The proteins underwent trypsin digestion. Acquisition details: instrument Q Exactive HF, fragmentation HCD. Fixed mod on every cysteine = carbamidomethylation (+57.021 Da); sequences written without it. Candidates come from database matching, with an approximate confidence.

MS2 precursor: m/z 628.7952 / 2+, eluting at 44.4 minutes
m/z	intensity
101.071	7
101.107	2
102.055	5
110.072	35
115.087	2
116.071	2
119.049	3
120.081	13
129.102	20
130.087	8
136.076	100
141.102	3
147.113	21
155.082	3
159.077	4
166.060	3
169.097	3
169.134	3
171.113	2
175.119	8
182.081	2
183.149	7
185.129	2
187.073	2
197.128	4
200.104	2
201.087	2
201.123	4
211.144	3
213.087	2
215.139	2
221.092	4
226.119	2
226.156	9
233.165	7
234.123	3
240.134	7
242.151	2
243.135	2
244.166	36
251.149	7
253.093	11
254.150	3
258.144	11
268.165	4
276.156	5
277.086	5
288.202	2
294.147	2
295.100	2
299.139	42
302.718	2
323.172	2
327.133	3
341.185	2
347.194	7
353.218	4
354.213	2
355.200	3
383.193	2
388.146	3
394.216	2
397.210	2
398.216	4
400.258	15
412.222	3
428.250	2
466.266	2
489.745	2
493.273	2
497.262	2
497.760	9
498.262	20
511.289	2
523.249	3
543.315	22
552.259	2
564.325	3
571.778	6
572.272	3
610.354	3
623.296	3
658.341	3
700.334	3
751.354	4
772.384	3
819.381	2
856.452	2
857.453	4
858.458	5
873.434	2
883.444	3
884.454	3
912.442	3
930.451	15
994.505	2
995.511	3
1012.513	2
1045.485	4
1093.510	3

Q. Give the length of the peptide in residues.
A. Its length is 11 residues.

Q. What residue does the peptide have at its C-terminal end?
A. It is lysine (K).

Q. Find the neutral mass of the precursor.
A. The neutral mass is 1255.576 Da, from (m/z − 1.00728) × 2.

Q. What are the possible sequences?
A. YYGTNDPVAEK (99%)

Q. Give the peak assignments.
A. Imm-Y = 136.076 | a2 = 299.139 | y5 = 543.315 | y1 = 147.113 | y1-H2O = 129.102 | y9 = 930.451 | y2-H2O = 258.144 | y1-NH3 = 130.087 | y3 = 347.194 | y2 = 276.156 | Imm-E = 102.055 | int(PVA) = 268.165 | b2 = 327.133 | y7 = 772.384 | y10 = 1093.510 | y6 = 658.341 | int(GTND) = 388.146 | y9-H2O = 912.442 | y8 = 873.434 | int(PVAE) = 397.210 | y4-H2O = 428.250 | int(DPVA) = 383.193 | Imm-K = 101.107

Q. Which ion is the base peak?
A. Peak at m/z 136.076, assigned Imm-Y: the immonium ion of tyrosine.